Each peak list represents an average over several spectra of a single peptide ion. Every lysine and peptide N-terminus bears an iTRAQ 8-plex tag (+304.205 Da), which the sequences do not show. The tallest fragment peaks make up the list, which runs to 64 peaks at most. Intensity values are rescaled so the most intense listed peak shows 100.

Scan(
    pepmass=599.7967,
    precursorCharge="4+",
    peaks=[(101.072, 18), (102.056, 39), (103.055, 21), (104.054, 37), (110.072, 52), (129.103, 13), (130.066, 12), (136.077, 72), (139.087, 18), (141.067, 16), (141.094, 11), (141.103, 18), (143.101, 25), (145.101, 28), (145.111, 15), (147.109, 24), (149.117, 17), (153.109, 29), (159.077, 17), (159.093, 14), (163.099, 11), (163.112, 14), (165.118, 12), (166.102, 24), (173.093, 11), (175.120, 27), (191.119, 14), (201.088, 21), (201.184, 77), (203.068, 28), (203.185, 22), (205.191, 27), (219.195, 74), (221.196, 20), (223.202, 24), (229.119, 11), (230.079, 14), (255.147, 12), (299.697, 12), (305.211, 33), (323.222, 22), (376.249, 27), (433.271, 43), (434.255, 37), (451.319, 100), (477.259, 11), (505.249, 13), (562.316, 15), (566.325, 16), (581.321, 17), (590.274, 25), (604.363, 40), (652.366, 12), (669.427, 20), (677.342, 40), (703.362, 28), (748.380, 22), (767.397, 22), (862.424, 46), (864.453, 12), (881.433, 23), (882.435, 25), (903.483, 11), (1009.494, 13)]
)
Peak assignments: 451.32 [y1]; 862.42 [b5]; 433.27 [b1]; 677.34 [b3]; 102.06 [immonium E]; 104.05 [immonium M]; 305.21 [whole tag]; 748.38 [b4]; 669.43 [y3]; 101.07 [immonium Q]; 562.32 [b2]; 1009.49 [b6]; 299.70 [y2++]
Interpretation: QEDANFSNN(deam)AMAEAFK
Confidence: 55%
Alternative assignments: QEDANFSN(deam)NAMAEAFK - 45%
The peaks do not settle the modification site.

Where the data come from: Sample: Escherichia coli. Tandem mass spectra were obtained by HCD.